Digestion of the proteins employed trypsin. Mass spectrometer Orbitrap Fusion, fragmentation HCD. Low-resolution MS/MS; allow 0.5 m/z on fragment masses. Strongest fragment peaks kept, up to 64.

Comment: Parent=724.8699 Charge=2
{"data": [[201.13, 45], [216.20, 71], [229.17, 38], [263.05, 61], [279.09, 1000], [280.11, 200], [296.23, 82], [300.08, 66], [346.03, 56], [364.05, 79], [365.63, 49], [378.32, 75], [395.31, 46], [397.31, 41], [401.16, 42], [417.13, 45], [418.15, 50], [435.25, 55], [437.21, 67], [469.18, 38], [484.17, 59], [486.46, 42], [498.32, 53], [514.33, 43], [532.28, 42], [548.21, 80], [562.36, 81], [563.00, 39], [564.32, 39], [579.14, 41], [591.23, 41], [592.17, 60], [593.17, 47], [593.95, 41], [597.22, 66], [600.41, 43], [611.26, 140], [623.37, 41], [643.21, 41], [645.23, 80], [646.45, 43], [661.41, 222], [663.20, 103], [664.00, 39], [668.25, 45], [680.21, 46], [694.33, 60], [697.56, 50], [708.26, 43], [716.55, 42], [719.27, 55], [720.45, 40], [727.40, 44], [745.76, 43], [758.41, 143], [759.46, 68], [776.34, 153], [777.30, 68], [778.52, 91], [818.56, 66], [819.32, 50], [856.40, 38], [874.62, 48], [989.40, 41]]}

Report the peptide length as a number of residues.
The peptide has 13 residues.

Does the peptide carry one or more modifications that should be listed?
Yes; oxidation on M2.

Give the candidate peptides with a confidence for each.
DM[Oxidation]TALDIPVVVPY [confident]

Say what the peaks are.
263.05 b(2)
279.09 y(2)
346.03 b(3)-H2O
364.05 b(3)
378.32 y(3)
417.13 b(4)-H2O
435.25 b(4)
548.21 b(5)
645.23 b(6)-H2O
663.20 b(6)
664.00 b(6) isotope
758.41 b(7)-H2O
759.46 b(7)-H2O isotope
776.34 b(7)
777.30 b(7) isotope

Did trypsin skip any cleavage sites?
No, none.

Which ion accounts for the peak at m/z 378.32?
The identity of the m/z 378.32 peak is y(3): the last 3 residues (VPY), charge 1+.

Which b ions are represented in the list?
b2, b3, b4, b5, b6 and b7.